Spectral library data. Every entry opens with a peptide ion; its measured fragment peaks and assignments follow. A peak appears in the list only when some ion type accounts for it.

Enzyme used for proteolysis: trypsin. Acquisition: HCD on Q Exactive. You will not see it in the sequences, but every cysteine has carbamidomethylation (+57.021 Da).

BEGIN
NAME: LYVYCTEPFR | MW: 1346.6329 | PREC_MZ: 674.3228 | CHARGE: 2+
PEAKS
  972.425(100) "y(7)"
  249.160(94) "a(2)"
  136.076(88) "immonium Y"
  277.155(87) "b(2)"
  1071.495(78) "y(8)"
  809.363(54) "y(6)"
  419.242(29) "y(3)"
  649.333(27) "y(5)"
  120.081(18) "immonium F"
  235.144(17) "internal-YV-CO"
  376.224(16) "b(3)"
  175.119(14) "y(1)"
  402.212(11) "y(3)-NH3"
  1234.555(10) "y(9)"
  263.140(10) "internal-YV"
  548.282(7) "y(4)"
  133.043(7) "immonium C(cam)"
  324.102(3) "internal-YC"
END
Est. probability: 99%

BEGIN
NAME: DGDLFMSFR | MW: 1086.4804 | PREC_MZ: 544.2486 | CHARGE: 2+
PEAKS
  120.081(100) "immonium F"
  687.329(79) "y(5)"
  288.083(61) "b(3)"
  540.260(51) "y(4)"
  175.119(38) "y(1)"
  173.056(24) "b(2)"
  409.221(21) "y(3)"
  800.418(18) "y(6)"
  235.107(10) "internal-SF"
  207.113(10) "internal-SF-CO"
  145.061(9) "a(2)"
  158.093(8) "y(1)-NH3"
  322.189(8) "y(2)"
END
Est. probability: 99%